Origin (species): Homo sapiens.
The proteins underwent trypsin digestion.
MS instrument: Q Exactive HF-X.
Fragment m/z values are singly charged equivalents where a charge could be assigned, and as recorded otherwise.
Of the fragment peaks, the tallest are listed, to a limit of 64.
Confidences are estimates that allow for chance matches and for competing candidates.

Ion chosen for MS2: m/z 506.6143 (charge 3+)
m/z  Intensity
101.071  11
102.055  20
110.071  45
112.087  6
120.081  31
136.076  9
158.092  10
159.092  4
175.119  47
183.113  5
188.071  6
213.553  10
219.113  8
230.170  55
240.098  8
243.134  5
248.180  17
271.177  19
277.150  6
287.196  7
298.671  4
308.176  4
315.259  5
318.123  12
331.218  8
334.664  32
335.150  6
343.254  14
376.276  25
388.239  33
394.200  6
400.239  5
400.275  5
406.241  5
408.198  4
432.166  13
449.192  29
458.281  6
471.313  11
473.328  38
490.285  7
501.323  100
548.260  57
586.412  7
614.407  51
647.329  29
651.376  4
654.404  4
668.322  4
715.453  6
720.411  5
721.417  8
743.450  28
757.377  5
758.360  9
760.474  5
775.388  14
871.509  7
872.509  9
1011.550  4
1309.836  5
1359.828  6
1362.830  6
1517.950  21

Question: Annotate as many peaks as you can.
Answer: imm Q = 101.071 | imm E = 102.055 | imm R-NH3 = 112.087 | y1-NH3 = 158.092 | y1 = 175.119 | whole tag = 230.170 | int(LE) = 243.134 | y2-NH3 = 318.123 | b1 = 331.218 | y2 = 335.150 | b2 = 388.239 | y3-NH3 = 432.166 | y3 = 449.192 | a3 = 473.328 | b3 = 501.323 | y4 = 548.260 | a4 = 586.412 | b4 = 614.407 | y5 = 647.329 | a5 = 715.453 | b5 = 743.450 | y6-NH3 = 758.360 | y6 = 775.388 | b6 = 871.509

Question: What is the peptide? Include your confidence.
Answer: (tmt)-TGILEQVVNC(cam)R (99%)